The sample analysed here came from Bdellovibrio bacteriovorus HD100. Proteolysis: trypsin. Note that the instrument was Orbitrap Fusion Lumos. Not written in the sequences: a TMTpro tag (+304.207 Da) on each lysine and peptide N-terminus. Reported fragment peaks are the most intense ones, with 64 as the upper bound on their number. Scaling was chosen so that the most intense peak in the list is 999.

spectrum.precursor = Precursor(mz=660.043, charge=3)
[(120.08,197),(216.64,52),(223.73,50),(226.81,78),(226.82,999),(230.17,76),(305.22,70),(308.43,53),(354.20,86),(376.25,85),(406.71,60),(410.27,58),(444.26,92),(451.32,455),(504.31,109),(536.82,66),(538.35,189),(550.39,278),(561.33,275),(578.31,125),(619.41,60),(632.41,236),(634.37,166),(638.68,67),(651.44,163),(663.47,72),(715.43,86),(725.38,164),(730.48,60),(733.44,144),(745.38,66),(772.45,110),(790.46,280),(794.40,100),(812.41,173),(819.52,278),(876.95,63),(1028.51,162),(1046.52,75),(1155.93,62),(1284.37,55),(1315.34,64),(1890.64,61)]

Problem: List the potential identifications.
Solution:
1. GSEFSFSIPALSK (99%)

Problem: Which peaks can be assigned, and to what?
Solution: 451.32 is y1, 538.35 is y2, 651.44 is y3, 819.52 is y5, 410.27 is y5++, 578.31 is b3, 725.38 is b4, 812.41 is b5, 1046.52 is b7, 794.40 is b5-H2O, 1028.51 is b7-H2O, 120.08 is immonium F, 305.22 is tag ion